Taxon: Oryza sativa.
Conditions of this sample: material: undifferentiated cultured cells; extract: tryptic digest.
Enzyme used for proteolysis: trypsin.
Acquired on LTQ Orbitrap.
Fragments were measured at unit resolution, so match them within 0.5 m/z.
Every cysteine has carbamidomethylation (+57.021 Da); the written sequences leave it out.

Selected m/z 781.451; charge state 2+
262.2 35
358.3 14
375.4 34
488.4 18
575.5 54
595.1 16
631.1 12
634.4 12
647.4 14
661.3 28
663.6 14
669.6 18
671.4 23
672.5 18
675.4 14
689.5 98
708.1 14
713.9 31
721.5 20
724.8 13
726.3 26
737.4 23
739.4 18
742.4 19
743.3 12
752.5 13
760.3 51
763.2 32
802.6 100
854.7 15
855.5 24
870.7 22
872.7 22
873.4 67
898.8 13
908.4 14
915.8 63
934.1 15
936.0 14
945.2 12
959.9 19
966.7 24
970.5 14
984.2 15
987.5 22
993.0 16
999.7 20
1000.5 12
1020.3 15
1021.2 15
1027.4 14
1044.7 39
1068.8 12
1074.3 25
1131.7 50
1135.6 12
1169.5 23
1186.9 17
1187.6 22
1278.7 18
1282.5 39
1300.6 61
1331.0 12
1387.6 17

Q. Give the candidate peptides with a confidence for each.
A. VLAFSELINSILSR [99%]

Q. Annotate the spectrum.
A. 262.2 = y2 | 358.3 = y3-17 | 375.4 = y3 | 488.4 = y4 | 575.5 = y5 | 647.4 = b6 | 671.4 = y6-18 | 675.4 = y12^2 | 689.5 = y6 | 742.4 = b7-18 | 743.3 = b7-18 13C | 760.3 = b7 | 802.6 = y7 | 855.5 = b8-18 | 873.4 = b8 | 915.8 = y8 | 987.5 = b9 | 1044.7 = y9 | 1131.7 = y10 | 1187.6 = b11 | 1278.7 = y11 | 1300.6 = b12

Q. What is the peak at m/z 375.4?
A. The m/z 375.4 peak is y3, meaning the last 3 residues (LSR), charge 1+.

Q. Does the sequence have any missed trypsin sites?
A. There are none.